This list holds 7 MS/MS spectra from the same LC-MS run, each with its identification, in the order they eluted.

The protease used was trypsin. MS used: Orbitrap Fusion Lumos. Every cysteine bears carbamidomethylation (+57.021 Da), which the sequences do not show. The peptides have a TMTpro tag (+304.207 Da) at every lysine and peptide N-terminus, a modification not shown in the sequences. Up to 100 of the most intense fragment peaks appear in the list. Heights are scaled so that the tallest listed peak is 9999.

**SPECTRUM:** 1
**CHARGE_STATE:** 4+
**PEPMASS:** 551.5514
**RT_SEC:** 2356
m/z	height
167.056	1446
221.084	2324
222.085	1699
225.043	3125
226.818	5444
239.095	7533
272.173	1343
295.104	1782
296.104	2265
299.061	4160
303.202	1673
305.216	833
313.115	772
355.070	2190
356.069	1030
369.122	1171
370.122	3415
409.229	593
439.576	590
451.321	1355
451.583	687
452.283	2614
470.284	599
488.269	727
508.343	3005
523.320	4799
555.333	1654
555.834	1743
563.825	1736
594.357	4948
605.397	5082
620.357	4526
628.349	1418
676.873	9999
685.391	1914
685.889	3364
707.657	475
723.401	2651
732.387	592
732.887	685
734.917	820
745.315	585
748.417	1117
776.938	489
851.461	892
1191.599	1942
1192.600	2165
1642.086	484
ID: FAAEQPENGKNHPR
Confidence: 99%
Chemical formula: C84[13C]14H153N25[15N]4O28; Monoisotopic mass: 2202.1791 Da; Precursor error: -1.2 ppm; Bond coverage: 10 of 13; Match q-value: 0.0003
Labelled peaks: 676.873 y9^2, 594.357 b3, 523.320 b2, 723.401 b4, 452.283 b1, 1192.600 b8 13C, 1191.599 b8, 563.825 y7^2, 628.349 y8^2, 272.173 y2, 851.461 b5, 305.216 tag ion, 451.583 y9^3, 732.887 y10-NH3^2 13C, 409.229 y3, 732.387 y10-NH3^2

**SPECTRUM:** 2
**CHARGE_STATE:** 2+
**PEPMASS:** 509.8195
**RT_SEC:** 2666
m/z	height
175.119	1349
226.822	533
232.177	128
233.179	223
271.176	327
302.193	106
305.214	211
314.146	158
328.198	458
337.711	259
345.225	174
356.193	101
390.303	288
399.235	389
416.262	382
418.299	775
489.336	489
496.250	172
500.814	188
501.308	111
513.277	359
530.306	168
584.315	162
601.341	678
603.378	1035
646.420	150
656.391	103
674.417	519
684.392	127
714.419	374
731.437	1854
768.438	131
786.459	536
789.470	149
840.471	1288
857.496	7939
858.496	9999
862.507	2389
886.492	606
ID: IANAGIR
Confidence: 90%
Close rivals: IANAGLR (10%)
Chemical formula: C38[13C]7H80N12[15N]2O12; Monoisotopic mass: 1017.6256 Da; Precursor error: -1.1 ppm; Bond coverage: 6 of 6; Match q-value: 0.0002
Labelled peaks (first sequence): 731.437 b5, 175.119 y1, 603.378 b3, 418.299 b1, 601.341 y6, 674.417 b4, 489.336 b2, 328.198 y3-NH3, 399.235 y4-NH3, 416.262 y4, 513.277 y5-NH3, 271.176 y2-NH3, 390.303 a1, 305.214 tag ion, 500.814 precursor-H2O^2, 345.225 y3, 530.306 y5, 584.315 y6-NH3, 314.146 internal ANAG, 646.420 a4, 501.308 precursor-NH3^2, 356.193 internal NAGI

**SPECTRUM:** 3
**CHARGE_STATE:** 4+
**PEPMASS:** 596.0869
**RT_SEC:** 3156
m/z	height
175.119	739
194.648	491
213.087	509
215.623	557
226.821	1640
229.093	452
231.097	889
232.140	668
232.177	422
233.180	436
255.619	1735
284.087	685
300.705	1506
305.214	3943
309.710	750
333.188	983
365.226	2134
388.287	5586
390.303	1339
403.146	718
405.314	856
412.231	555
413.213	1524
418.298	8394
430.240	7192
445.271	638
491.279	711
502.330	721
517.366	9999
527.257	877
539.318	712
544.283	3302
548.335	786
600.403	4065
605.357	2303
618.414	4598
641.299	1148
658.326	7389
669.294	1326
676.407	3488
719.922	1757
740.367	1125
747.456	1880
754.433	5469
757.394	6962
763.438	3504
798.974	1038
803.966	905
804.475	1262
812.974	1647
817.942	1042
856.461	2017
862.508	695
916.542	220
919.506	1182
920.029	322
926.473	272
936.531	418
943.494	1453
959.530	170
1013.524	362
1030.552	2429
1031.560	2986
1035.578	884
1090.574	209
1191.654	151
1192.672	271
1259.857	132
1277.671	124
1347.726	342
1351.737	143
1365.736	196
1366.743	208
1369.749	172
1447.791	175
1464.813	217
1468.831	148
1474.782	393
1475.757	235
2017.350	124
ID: IVTEGDKSSVVNNPTGR
Confidence: 99%
Chemical formula: C89[13C]14H175N25[15N]4O34; Monoisotopic mass: 2380.3207 Da; Precursor error: -0.9 ppm; Bond coverage: 16 of 16; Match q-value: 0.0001
Labelled peaks: 517.366 b2, 418.298 b1, 658.326 y6, 430.240 y4, 757.394 y7, 754.433 b9-H2O^2, 618.414 b3, 600.403 b3-H2O, 305.214 tag ion, 763.438 b9^2, 676.407 b7^2, 544.283 y5, 605.357 internal GDK, 856.461 y8, 747.456 b4, 719.922 b8^2, 812.974 b10^2, 413.213 y4-NH3, 943.494 y9, 390.303 a1, 804.475 b5, 919.506 b6, 641.299 y6-NH3, 740.367 y7-NH3, 817.942 y13^2, 333.188 y3, 803.966 b10-H2O^2, 231.097 internal TE, 527.257 y5-NH3, 548.335 internal DK, 175.119 y1, 403.146 internal TEGD, 862.508 b11^2, 232.140 y2, 215.623 y4^2, 412.231 y4-H2O, 213.087 internal TE-H2O, 229.093 internal NN, 926.473 y9-NH3

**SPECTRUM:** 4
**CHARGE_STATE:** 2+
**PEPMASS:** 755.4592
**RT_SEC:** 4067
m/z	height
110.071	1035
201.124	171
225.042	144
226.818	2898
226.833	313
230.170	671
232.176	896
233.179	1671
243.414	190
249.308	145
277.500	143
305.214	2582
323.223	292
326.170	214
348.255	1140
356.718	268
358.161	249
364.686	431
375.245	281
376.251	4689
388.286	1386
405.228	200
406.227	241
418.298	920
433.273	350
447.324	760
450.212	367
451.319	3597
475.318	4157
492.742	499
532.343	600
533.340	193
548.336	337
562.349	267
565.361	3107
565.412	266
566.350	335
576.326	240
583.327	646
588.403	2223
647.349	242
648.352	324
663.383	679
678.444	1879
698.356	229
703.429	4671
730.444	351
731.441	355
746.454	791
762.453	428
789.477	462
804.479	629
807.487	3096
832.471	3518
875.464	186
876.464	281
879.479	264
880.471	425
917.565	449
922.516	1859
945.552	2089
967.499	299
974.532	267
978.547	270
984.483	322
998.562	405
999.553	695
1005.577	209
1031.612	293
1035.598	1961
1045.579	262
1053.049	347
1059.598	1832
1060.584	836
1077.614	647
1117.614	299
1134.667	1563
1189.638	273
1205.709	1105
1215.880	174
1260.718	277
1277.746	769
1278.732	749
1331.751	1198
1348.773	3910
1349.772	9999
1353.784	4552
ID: AVLDELNK
Confidence: 99%
Chemical formula: C55[13C]14H118N12[15N]4O20; Monoisotopic mass: 1508.9059 Da; Precursor error: -1.4 ppm; Bond coverage: 7 of 7; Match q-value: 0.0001
Labelled peaks: 376.251 b1, 703.429 b4, 475.318 b2, 451.319 y1, 832.471 b5, 565.361 y2, 807.487 y4, 305.214 tag ion, 588.403 b3, 945.552 b6, 1035.598 y6, 678.444 y3, 922.516 y5, 1059.598 b7, 1134.667 y7, 348.255 a1, 746.454 precursor-H2O^2, 447.324 a2, 804.479 a5, 789.477 y4-H2O, 917.565 a6, 548.336 y2-NH3, 358.161 internal LDE

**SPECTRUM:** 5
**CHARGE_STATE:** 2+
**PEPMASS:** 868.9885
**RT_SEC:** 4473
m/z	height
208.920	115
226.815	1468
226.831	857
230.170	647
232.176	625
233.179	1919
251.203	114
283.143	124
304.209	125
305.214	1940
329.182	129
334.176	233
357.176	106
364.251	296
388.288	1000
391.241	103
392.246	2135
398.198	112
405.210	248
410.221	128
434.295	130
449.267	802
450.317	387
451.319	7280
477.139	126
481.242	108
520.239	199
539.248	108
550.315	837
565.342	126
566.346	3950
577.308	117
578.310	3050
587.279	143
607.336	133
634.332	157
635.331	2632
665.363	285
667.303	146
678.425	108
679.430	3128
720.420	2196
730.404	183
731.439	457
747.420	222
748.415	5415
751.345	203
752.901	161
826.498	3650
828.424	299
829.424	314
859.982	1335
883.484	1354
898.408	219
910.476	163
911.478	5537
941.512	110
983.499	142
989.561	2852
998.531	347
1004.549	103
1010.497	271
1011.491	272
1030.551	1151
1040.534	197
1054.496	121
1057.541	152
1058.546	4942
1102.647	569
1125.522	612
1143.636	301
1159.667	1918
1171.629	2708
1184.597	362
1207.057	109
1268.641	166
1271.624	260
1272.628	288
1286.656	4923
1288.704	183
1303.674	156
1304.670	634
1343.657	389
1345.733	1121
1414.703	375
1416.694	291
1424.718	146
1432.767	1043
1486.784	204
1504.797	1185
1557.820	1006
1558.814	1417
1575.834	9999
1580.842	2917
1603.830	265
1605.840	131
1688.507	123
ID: SGEGLYFIDK
Confidence: 99%
Chemical formula: C68[13C]14H127N13[15N]4O23; Monoisotopic mass: 1735.9642 Da; Precursor error: -1.0 ppm; Bond coverage: 9 of 9; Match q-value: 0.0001
Labelled peaks: 451.319 y1, 911.478 b6, 748.415 b5, 1058.546 b7, 1286.656 b9, 566.346 y2, 826.498 y4, 679.430 y3, 578.310 b3, 989.561 y5, 1171.629 b8, 635.331 b4, 720.420 a5, 392.246 b1, 305.214 tag ion, 1159.667 y7, 883.484 a6, 859.982 precursor-H2O^2, 1030.551 a7, 1345.733 y9, 550.315 a3, 449.267 b2, 1102.647 y6, 1143.636 a8, 364.251 a1, 334.176 internal GLY, 1040.534 b7-H2O, 730.404 b5-H2O, 1288.704 y8, 1268.641 b9-H2O, 607.336 a4, 434.295 y1-NH3, 539.248 internal YFID, 481.242 internal GLYF, 357.176 internal GEGL

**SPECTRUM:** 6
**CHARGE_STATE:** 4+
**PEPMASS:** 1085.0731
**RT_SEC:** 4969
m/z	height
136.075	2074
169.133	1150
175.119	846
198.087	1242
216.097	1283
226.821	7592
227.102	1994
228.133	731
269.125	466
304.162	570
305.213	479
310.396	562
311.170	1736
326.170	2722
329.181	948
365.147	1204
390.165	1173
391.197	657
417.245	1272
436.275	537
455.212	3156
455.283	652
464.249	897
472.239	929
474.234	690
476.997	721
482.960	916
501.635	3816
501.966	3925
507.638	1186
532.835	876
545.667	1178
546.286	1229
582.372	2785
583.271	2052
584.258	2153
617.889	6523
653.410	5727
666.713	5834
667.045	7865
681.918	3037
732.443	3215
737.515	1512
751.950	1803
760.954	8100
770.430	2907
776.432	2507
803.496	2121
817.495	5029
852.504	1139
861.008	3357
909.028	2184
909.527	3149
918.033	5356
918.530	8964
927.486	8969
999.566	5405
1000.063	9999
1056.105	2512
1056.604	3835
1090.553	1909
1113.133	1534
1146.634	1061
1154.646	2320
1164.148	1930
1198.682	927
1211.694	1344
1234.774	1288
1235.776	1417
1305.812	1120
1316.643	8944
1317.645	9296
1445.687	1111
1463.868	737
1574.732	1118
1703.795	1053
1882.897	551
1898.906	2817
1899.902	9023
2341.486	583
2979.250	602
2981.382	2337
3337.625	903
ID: KGGVNVAAGTGISNYINTIPVEEQPEYPGNLELER
Confidence: 99%
Chemical formula: C179[13C]14H308N46[15N]4O62; Monoisotopic mass: 4336.2836 Da; Precursor error: -4.7 ppm; Bond coverage: 22 of 34; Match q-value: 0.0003
Labelled peaks: 1000.063 b15^2 13C, 1317.645 y11 13C, 927.486 y8, 918.530 b14^2 13C, 1316.643 y11, 760.954 b11^2, 617.889 b7^2, 653.410 b8^2, 999.566 b15^2, 918.033 b14^2, 817.495 b12^2, 1056.604 b16^2 13C, 861.008 b13^2, 732.443 b10^2, 455.212 internal PVEE, 909.527 b14-NH3^2, 681.918 b9^2, 1898.906 y16, 582.372 b6^2, 326.170 internal PVE, 1056.105 b16^2, 1154.646 b18-H2O^2, 909.028 b14-H2O^2, 136.075 imm Y, 583.271 internal PVEEQ, 227.102 internal PE, 1090.553 y9, 751.950 b11-H2O^2, 311.170 internal INT-H2O, 1113.133 b17^2, 737.515 b1, 1235.776 b7 13C, 1234.774 b7, 216.097 internal NT, 417.245 y3, 198.087 internal NT-H2O, 546.286 y4, 365.147 internal SNY, 390.165 internal PEY, 852.504 b13-NH3^2, 1305.812 b8, 329.181 internal INT, 464.249 y8^2, 532.835 b5^2, 175.119 y1, 1463.868 b10, 228.133 internal IN, 391.197 internal NYI, 304.162 y2, 305.213 tag ion, 269.125 internal PGN

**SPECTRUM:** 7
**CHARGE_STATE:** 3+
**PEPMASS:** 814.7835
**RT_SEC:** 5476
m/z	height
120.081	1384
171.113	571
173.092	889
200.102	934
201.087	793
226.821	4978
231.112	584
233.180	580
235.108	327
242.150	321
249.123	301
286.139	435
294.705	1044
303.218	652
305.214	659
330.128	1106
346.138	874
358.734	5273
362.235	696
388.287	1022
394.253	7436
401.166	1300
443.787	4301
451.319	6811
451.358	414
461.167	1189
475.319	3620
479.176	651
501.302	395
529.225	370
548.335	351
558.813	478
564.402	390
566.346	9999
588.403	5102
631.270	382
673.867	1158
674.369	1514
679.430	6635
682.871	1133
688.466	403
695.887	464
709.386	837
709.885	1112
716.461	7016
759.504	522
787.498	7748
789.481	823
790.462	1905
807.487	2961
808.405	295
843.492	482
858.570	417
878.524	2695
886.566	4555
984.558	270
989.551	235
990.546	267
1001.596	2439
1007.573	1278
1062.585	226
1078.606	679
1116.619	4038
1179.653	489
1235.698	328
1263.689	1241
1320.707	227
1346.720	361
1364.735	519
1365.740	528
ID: GLLQAVDDFTAEAQLDK
Confidence: 99%
Chemical formula: C96[13C]14H178N22[15N]4O35; Monoisotopic mass: 2441.3299 Da; Precursor error: -0.5 ppm; Bond coverage: 16 of 16; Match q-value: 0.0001
Labelled peaks: 566.346 y2, 787.498 b5, 716.461 b4, 451.319 y1, 679.430 y3, 588.403 b3, 886.566 b6, 1116.619 b8, 475.319 b2, 807.487 y4, 878.524 y5, 1001.596 b7, 790.462 y4-NH3, 120.081 imm F, 401.166 internal AVDD, 1007.573 y6, 1263.689 b9, 330.128 internal VDD, 200.102 internal QA, 173.092 internal TA, 789.481 y4-H2O, 201.087 internal AE, 362.235 b1, 1078.606 y7, 305.214 tag ion, 479.176 internal DDFT, 231.112 internal FT-H2O, 171.113 internal AV, 1365.740 b10 13C, 759.504 a5, 1364.735 b10, 1179.653 y8, 286.139 internal AVD, 858.570 a6, 688.466 a4, 1346.720 b10-H2O, 548.335 y2-H2O, 1235.698 a9, 242.150 internal LQ, 249.123 internal FT, 984.558 b7-NH3, 990.546 y6-NH3, 989.551 y6-H2O